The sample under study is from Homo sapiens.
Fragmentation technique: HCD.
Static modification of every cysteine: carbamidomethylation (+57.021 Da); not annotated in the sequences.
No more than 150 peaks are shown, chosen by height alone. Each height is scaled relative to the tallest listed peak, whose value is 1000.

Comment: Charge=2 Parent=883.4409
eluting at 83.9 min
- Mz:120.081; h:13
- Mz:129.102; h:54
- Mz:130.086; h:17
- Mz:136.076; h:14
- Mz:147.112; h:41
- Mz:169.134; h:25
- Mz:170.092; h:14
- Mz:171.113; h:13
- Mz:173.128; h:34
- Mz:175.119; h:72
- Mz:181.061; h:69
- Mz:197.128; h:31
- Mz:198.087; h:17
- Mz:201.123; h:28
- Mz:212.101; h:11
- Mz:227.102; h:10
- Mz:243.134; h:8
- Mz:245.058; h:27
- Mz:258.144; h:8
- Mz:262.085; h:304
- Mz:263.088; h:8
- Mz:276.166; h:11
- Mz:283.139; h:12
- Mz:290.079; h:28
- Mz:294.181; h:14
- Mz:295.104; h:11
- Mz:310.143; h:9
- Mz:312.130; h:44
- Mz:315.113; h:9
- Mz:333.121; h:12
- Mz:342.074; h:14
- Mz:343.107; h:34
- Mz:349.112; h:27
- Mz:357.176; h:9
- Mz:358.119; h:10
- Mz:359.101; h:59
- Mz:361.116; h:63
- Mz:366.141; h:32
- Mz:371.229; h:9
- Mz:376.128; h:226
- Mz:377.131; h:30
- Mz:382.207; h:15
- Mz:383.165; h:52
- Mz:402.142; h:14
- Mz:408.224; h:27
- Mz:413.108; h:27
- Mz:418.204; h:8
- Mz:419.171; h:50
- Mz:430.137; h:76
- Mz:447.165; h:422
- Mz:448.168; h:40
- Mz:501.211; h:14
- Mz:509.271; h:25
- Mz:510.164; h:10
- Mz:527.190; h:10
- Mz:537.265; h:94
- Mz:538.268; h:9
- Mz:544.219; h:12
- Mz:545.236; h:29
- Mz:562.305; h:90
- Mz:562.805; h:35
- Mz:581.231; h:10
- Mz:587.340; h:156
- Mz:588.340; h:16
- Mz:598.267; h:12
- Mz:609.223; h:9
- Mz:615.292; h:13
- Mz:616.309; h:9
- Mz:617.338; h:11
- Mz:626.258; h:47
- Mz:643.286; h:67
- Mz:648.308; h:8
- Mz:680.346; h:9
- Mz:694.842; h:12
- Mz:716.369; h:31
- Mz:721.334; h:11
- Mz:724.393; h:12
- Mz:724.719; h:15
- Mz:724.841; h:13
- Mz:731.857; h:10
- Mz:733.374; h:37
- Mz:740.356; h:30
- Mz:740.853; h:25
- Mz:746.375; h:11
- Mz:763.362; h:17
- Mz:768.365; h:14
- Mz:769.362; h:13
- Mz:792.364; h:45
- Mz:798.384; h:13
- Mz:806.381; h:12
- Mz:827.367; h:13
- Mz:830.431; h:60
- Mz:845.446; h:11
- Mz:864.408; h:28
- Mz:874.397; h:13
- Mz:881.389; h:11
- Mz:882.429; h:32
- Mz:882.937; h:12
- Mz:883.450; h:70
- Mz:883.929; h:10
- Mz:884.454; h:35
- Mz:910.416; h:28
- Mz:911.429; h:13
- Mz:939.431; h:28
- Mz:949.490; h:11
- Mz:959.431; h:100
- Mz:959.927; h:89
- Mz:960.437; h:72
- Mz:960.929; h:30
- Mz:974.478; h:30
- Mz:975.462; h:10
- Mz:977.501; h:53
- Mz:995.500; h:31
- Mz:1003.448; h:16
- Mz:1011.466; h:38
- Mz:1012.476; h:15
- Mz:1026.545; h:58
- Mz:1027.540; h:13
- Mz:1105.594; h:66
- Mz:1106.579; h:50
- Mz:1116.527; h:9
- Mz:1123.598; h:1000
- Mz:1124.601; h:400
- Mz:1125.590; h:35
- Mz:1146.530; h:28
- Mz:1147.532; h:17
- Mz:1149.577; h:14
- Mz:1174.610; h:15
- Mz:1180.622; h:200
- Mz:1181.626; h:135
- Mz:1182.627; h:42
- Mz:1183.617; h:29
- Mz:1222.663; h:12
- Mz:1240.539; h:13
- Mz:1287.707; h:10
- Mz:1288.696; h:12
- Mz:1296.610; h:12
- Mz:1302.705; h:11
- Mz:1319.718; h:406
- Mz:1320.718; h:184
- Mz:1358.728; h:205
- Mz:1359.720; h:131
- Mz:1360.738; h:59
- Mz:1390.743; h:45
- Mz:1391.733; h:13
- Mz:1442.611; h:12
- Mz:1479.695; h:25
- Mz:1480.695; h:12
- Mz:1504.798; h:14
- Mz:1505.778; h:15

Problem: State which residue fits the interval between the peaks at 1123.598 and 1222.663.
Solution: The spacing comes out at 99.065. That corresponds to valine (V), residue mass 99.068.

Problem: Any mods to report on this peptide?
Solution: Yes, this peptide has oxidation on M2.

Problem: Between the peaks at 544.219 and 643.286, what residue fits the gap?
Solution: Gap of 99.067 observed, consistent with residue mass 99.068 for valine (V).

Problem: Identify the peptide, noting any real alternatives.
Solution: NM(+15.99)NAPVPPVNEPETLK
Chance of being right: 0.99

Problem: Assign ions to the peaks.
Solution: 129.10 is y1-H2O, 130.09 is y1-NH3, 147.11 is y1, 169.13 is int. PV-CO, 197.13 is int. PV, 198.09 is b2-CH4SO, 227.10 is int. EP, 245.06 is b2-NH3, 262.09 is b2, 263.09 is b2 M+1, 283.14 is int. NAP, 294.18 is int. PVP, 312.13 is b3-CH4SO, 333.12 is int. M(+15.99)NA, 358.12 is b3-H2O, 359.10 is b3-NH3, 376.13 is b3, 377.13 is b3 M+1, 382.21 is int. NAPV, 383.17 is b4-CH4SO, 408.22 is int. PPVN, 419.17 is a4, 430.14 is b4-NH3, 447.17 is b4, 448.17 is b4 M+1, 527.19 is b5-NH3, 537.27 is int. PPVNE, 538.27 is int. PPVNE M+1, 544.22 is b5, 562.31 is y10²⁺, 562.81 is y10²⁺ M+1, 587.34 is y5, 588.34 is y5 M+1, 615.29 is a6, 626.26 is b6-NH3, 643.29 is b6, 830.43 is y7, 1026.55 is y9, 1027.54 is y9 M+1, 1105.59 is y10-H2O, 1106.58 is y10-NH3, 1123.60 is y10, 1124.60 is y10 M+1, 1222.66 is y11, 1319.72 is y12, 1320.72 is y12 M+1, 1504.80 is y14

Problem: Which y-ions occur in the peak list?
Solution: y1, y5, y7, y9, y10, y11, y12 and y14.

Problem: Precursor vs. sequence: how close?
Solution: We calculate m/z 883.4431, so the error is -2.5 ppm.